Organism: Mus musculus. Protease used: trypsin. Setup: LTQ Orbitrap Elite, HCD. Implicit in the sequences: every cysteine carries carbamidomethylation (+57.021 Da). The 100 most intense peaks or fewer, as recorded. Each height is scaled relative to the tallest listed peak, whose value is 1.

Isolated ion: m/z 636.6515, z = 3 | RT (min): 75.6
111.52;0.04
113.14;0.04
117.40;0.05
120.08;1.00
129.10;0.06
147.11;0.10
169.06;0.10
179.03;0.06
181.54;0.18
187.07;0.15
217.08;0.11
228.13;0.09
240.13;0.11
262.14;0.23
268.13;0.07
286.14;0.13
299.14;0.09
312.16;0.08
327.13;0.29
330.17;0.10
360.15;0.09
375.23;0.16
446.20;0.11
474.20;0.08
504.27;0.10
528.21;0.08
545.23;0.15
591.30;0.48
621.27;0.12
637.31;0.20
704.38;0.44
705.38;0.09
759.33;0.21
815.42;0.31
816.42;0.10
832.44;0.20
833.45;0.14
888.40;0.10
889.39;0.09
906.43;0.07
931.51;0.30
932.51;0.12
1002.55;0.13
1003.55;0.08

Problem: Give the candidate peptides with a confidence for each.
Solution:
1) EGVFPDNFAVQISELDK	99%

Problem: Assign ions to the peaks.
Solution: imm F = 120.08, y1-H2O = 129.10, y1 = 147.11, b2-H2O = 169.06, b2 = 187.07, internal SE = 217.08, internal VQ = 228.13, y2 = 262.14, b3-H2O = 268.13, b3 = 286.14, internal ISE-H2O = 312.16, internal PDN = 327.13, internal ISE = 330.17, internal FPD = 360.15, y3 = 375.23, internal FPDN = 474.20, y4 = 504.27, internal PDNFA = 545.23, y5 = 591.30, y6 = 704.38, y6 iso1 = 705.38, b7 = 759.33, y7-NH3 = 815.42, y7-NH3 iso1 = 816.42, y7 = 832.44, y7 iso1 = 833.45, b8-H2O = 888.40, b8-H2O iso1 = 889.39, y8 = 931.51, y8 iso1 = 932.51, y9 = 1002.55, y9 iso1 = 1003.55

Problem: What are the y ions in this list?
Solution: y1, y2, y3, y4, y5, y6, y7, y8 and y9.

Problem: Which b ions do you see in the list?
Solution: b2, b3 and b7.

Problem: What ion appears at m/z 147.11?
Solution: For m/z 147.11, the assignment is y1: the last residue (K), charge 1+.